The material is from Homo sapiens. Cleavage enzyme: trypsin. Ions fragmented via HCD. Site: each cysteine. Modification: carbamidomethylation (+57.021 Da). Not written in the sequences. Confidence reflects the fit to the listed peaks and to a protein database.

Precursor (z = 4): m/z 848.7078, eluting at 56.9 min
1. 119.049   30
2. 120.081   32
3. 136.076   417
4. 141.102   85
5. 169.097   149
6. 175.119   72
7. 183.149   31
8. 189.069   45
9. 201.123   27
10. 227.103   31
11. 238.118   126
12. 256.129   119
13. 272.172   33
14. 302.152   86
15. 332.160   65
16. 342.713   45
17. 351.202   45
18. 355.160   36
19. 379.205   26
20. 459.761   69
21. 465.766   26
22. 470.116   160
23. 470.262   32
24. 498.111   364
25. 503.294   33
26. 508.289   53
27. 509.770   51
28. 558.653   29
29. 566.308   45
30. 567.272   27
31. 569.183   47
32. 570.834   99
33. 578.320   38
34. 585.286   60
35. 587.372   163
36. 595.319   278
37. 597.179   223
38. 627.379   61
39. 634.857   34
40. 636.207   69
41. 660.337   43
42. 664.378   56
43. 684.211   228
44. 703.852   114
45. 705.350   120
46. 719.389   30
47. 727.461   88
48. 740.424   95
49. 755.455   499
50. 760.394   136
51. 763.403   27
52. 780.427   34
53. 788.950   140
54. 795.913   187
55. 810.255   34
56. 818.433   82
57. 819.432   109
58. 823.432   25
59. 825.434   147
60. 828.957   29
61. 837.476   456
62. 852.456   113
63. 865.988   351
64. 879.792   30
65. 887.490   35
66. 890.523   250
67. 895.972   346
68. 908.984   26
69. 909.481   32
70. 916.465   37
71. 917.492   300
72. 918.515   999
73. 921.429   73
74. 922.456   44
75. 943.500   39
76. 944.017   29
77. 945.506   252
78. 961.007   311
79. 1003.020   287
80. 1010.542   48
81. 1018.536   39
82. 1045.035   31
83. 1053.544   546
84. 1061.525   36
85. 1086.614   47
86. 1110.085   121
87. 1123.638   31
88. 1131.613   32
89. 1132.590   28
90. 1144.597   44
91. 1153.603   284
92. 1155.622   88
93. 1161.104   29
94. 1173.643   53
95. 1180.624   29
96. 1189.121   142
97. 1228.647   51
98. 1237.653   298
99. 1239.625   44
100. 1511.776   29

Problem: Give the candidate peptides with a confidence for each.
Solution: FRVALPAYPASLTDVSLALSELRPNDSGIYR (prob. 99%)

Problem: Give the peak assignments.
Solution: 175.12 y1 | 508.29 y4 | 595.32 y5 | 660.34 y11^2 | 703.85 y12^2 | 760.39 y13^2 | 795.91 y14^2 | 852.46 y15^2 | 895.97 y16^2 | 945.51 y17^2 | 1003.02 y18^2 | 1053.54 y19^2 | 1110.09 y20^2 | 1153.60 y21^2 | 1189.12 y22^2 | 1237.65 y23^2 | 825.43 y23^3 | 879.79 y24^3 | 587.37 b5 | 342.71 b6^2 | 755.46 b7 | 918.52 b8 | 459.76 b8^2 | 1086.61 b10 | 1173.64 b11 | 1045.04 y19-NH3^2 | 1144.60 y21-H2O^2 | 1228.65 y23-H2O^2 | 1155.62 b11-H2O | 578.32 b11-H2O^2 | 634.86 b12-H2O^2 | 727.46 a7 | 890.52 a8 | 141.10 internal PA-CO | 169.10 internal PA | 201.12 internal SL | 238.12 internal PAS-H2O | 256.13 internal PAS | 332.16 internal PAY | 470.26 internal PASLT | 585.29 internal PASLTD | 120.08 immonium F | 136.08 immonium Y

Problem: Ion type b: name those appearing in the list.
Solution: b5, b6, b7, b8, b10 and b11.

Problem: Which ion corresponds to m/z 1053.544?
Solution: m/z 1053.544 is due to y19^2, that is, the last 19 residues (TDVSLALSELRPNDSGIYR), charge 2+.

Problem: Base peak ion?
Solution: The identity of the m/z 918.515 peak is b8: the first 8 residues (FRVALPAY), charge 1+.

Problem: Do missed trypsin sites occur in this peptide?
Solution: Count: 1. Location: after R2.